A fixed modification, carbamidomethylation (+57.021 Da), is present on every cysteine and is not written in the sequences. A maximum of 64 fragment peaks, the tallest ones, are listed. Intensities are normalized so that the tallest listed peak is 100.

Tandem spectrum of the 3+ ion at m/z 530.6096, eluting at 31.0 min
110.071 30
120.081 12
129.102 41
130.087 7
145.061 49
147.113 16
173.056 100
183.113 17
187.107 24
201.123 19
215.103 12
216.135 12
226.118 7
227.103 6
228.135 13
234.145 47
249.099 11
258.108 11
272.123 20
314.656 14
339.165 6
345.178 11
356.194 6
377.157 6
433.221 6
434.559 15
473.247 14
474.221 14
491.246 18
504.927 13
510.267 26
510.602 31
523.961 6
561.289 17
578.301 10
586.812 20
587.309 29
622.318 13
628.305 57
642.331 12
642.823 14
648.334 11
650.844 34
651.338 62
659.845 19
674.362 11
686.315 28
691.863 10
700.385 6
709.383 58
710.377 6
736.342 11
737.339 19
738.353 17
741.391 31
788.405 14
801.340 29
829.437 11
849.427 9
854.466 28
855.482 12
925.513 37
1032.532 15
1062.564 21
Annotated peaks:
y1: 147.113
y2: 234.145
y4: 491.246
y5: 628.305
y5++: 314.656
y6: 741.391
y7: 854.466
y8: 925.513
y9: 1062.564
y11++: 659.845
y12++: 709.383
b1: 173.056
b2: 272.123
b6: 736.342
b7: 849.427
y1-H2O: 129.102
y1-NH3: 130.087
y2-H2O: 216.135
y3-H2O: 345.178
y4-NH3: 474.221
y10-H2O++: 586.812
y10-NH3++: 587.309
y11-H2O++: 650.844
y11-NH3++: 651.338
y12-H2O++: 700.385
b8-NH3++: 473.247
a1: 145.061
int. VQ: 228.135
int. QE: 258.108
int. VQQ: 356.194
imm H: 110.071
Ranked matches:
#1 (carb)-EVQQHALIHQESK	99%
PTMs: carbamylation on the N-terminus; Elemental formula: C67H108N22O23; Calculated monoisotopic mass: 1588.7958 Da; Share of listed intensity explained: 65%; Source protein: Zinc finger X-chromosomal protein (ZFX, P17010); Protein's organism: Homo sapiens

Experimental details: The sample under study is from Homo sapiens. Experimental condition: strain: U2OS; extract: His10-SUMO-2 conjugate purification (denaturing). Proteins were proteolysed with trypsin. Method used for fragmentation: HCD.